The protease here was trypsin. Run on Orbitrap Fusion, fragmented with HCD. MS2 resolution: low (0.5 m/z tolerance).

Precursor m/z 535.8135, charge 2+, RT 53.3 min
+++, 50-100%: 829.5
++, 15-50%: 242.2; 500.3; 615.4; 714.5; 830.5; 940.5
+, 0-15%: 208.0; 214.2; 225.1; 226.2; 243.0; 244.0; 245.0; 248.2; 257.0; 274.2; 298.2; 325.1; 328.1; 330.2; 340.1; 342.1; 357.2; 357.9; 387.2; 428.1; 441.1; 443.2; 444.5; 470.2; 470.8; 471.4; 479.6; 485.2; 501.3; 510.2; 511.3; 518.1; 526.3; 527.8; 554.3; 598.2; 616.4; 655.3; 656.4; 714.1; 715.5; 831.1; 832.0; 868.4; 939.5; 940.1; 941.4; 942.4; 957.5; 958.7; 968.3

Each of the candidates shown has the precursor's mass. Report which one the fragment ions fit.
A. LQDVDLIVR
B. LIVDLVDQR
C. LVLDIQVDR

A fits best. Tally of matched b and y ions: 11 for A, 4 for B and 4 for C.

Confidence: 99%
Fragment matches:
- y2 +VR, 274.2
- y3 +I, 387.2
- y4 +L, 500.3
- y5 +D, 615.4
- y6 +V, 714.5
- y7 +D, 829.5
- y8 +Q, 957.5
- b2 +LQ, 242.2
- b3 +D, 357.2
- y8-H2O, 939.5
- y8-NH3, 940.5
- b2-NH3, 225.1
- b5-NH3, 554.3
- a2, 214.2
- y4 isotope, 501.3
- y5 isotope, 616.4
- y6 isotope, 715.5
- y7 isotope, 830.5
- y8-NH3 isotope, 941.4
- y8 isotope, 958.7